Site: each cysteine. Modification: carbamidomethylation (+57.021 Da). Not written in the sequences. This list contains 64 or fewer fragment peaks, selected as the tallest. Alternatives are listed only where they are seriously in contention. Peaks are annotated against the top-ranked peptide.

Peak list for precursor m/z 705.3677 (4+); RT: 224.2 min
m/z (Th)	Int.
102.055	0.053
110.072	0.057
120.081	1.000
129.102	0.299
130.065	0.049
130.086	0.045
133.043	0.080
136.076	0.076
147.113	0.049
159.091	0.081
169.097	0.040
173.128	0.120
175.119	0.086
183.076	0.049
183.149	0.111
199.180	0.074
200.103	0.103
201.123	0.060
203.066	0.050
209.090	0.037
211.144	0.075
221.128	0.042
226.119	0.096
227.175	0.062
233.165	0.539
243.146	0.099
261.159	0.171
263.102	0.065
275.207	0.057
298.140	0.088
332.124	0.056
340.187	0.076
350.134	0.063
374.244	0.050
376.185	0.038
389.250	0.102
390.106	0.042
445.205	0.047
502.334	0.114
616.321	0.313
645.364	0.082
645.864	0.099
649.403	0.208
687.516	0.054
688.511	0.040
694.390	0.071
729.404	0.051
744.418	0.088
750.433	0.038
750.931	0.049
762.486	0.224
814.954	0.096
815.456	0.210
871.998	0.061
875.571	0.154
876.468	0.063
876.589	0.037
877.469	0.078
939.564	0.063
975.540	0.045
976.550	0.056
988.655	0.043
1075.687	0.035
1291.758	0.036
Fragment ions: 147.11 is y1; 275.21 is y2; 389.25 is y3; 502.33 is y4; 649.40 is y5; 762.49 is y6; 875.57 is y7; 988.66 is y8; 1075.69 is y9; 1291.76 is y11; 261.16 is b2; 376.19 is b3; 129.10 is y1-H2O; 130.09 is y1-NH3; 975.54 is y16-H2O^2; 243.15 is b2-H2O; 445.21 is b4-H2O; 233.17 is a2; 173.13 is SI-CO internal; 199.18 is II-CO internal; 201.12 is SI internal; 203.07 is DS internal; 227.18 is II internal; 263.10 is FD internal; 332.12 is FDS-H2O internal; 350.13 is FDS internal; 374.24 is ILF internal; 390.11 is CN[Deamidated]N internal; 120.08 is F immonium; 133.04 is C(cam) immonium; 159.09 is W immonium
Peptide matches:
1. LFDSICN[Deamidated]NKWFTDTSIILFLNKK (50%)
2. LFDSICNN[Deamidated]KWFTDTSIILFLNKK (50%)
The site of the modification is ambiguous.
Neutral mass: 2817.442 Da

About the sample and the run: The biological source of the sample is Homo sapiens. The sample was digested using trypsin. The fragments were produced by HCD.